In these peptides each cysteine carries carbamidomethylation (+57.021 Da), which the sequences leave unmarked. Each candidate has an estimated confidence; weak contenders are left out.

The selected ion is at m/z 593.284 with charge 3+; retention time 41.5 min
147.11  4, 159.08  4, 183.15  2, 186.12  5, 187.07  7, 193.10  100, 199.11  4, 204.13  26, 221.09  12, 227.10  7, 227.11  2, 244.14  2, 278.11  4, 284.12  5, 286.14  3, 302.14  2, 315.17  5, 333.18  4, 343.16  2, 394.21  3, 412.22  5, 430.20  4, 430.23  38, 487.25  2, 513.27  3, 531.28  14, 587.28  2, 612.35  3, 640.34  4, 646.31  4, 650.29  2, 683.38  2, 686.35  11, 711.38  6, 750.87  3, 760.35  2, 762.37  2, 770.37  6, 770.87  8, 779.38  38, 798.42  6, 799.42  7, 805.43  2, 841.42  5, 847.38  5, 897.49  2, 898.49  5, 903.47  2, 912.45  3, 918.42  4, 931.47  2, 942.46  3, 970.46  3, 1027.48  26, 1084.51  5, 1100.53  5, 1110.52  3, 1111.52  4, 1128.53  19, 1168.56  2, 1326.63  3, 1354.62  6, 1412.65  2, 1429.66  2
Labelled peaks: y1 +K (147.11), y2 +G (204.13), y3 +E (333.18), y4 +P (430.23), y5 +T (531.28), y6 +D (646.31), y7 +N (760.35), y8 +S (847.38), y9 +A (918.42), y13^2+ (686.35), y14^2+ +E (750.87), y15^2+ +G (779.38), b2 +GY (221.09), b3 +G (278.11), b6 +ESR (650.29), b9 +PIA (931.47), y2-18 (186.12), y3-18 (315.17), y4-18 (412.22), y5-18 (513.27), y11-17 (1111.52), y15-18^2+ (770.37), y15-17^2+ (770.87), a2 (193.10), a9 (903.47), precursor-18^3+ (587.28), int(AS) (159.08), int(GE) (187.07), int(TP) (199.11), int(PE) (227.10), int(SR) (244.14), int(PEG) (284.12), int(GESR) (430.20)
Possible identities:
#1 GYGESRPIASNDTPEGK (very strong)
Share of listed intensity explained: 71% | Taxon: Fusobacterium nucleatum | Measured neutral mass: 1776.830 Da | Order taken from the database: G1-Y2, S5-R6, P7-I8

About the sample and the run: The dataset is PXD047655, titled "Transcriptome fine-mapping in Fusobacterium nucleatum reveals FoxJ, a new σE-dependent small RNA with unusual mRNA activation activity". In terms of species, the sample is from Fusobacterium nucleatum subsp. nucleatum ATCC 23726. Sample details: strain: ATCC 23726; material: cells; genome: NZ_CP028109.1. Peptides were produced with trypsin as the protease. Instrument used: Orbitrap Fusion. Fragmentation used: HCD.